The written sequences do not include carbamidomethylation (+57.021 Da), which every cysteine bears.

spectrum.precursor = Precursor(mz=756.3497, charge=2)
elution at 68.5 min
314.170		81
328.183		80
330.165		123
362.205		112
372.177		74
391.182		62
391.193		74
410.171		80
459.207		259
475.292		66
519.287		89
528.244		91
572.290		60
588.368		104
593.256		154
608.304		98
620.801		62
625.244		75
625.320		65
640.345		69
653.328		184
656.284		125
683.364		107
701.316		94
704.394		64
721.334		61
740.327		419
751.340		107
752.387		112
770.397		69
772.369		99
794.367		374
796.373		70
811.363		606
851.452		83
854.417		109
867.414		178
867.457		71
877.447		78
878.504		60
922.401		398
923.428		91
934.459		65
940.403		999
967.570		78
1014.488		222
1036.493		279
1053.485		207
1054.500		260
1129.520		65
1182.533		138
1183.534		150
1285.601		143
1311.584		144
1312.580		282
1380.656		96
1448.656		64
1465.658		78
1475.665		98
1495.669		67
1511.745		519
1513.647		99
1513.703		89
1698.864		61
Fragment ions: [(391.182, "y3"), (593.256, "y5"), (740.327, "y6"), (811.363, "y7"), (940.403, "y8"), (1053.485, "y9"), (1182.533, "y10"), (1311.584, "y11"), (656.284, "y11^2"), (330.165, "b3"), (459.207, "b4"), (572.290, "b5"), (772.369, "b7"), (922.401, "y8-H2O"), (314.170, "internal-IEA"), (372.177, "internal-EEI"), (1183.534, "y10 13C")]
Rank 1: TVEEIEAFMADEK
Reliability: very high, 99%
Mods: none | Formula: C65H102N14O25S | Calculated monoisotopic mass: 1510.6861 Da | Mass error: -0.8 ppm | Matched intensity: 43% | Bonds covered: 8 of 12 | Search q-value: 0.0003 | Measured neutral mass: 1510.685 Da
Apparently also in the isolation window: VVYLLEGETWSSK, 2+, precursor 755.89. Ions: b3 362.205, b4 475.292, y5 608.304, y7 794.367, y9 1036.493

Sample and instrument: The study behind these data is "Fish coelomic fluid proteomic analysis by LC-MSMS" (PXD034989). The study characterises the proteome of rainbow trout coelomic fluid and looks for proteins that explain why salmonid eggs stay viable after ovulation. Coelomic fluid from three salmonid species was compared with ovarian fluid from non-salmonid fishes. Rainbow trout coelomic fluid was also fractionated by gel filtration and anion exchange, and the fractions that preserved egg viability were analysed. Protein cleavage by trypsin. Instrument used: timsTOF Pro.